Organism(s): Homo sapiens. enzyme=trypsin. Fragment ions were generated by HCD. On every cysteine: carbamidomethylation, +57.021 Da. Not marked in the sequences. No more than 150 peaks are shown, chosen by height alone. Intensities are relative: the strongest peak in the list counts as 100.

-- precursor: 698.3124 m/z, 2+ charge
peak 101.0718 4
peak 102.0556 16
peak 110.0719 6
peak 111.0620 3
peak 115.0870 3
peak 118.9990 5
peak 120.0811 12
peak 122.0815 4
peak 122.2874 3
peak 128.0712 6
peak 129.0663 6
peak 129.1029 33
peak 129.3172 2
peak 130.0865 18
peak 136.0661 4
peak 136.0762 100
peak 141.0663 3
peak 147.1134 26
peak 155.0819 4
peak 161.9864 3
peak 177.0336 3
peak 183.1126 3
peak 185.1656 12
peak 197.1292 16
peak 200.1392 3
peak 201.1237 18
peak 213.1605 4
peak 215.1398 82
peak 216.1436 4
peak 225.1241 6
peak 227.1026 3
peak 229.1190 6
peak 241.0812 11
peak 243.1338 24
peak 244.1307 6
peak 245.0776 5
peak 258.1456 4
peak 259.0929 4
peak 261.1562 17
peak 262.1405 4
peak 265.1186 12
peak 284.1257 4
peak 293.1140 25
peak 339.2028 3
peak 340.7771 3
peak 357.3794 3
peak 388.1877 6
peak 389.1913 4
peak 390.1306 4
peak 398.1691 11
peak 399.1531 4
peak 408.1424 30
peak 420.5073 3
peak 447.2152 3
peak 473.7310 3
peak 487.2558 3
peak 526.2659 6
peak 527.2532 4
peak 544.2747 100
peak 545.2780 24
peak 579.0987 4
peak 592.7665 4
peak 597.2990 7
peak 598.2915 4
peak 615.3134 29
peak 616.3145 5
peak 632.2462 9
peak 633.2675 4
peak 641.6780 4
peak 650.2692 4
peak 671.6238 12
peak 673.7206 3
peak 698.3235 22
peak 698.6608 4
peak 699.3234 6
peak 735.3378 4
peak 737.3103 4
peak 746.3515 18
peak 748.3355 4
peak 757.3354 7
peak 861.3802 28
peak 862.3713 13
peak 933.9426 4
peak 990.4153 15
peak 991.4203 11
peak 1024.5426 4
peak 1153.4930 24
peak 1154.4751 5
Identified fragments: 136.0762 [imm Y], 544.2747 [y5], 215.1398 [a2], 129.1029 [y1-H2O], 408.1424 [int(YEN(+0.98))], 615.3134 [y6], 861.3802 [y8], 147.1134 [y1], 293.1140 [int(YE)], 243.1338 [b2], 1153.4930 [y10], 545.2780 [y5 M+1], 130.0865 [y1-NH3], 746.3515 [y7], 261.1562 [y2], 102.0556 [a1], 990.4153 [y9], 265.1186 [int(YE-CO)], 991.4203 [y9 M+1], 398.1691 [int(PGEN)], 597.2990 [y6-H2O], 244.1307 [y2-NH3], 388.1877 [b3-H2O], 225.1241 [b2-H2O], 526.2659 [y5-H2O], 245.0776 [int(EN(+0.98))], 616.3145 [y6 M+1], 650.2692 [b5], 598.2915 [y6-NH3], 216.1436 [a2 M+1], 527.2532 [y5-NH3], 390.1306 [int(YEN(+0.98)-H2O)], 284.1257 [int(PGE)], 155.0819 [int(PG)], 447.2152 [y4]
Peptide matches: {"EIYEN(+0.98)MAPGENK": "99%"}
Modifications: deamidation on N5
Molecular formula: C59H90N14O23S
Theoretical neutral mass: 1394.6024 Da
Precursor error: +5.6 ppm
Share of listed intensity explained: 71%
Taxon: Homo sapiens
Precursor neutral mass: 1394.610 Da
Residues the ladder does not order: E1-I2, G9-E10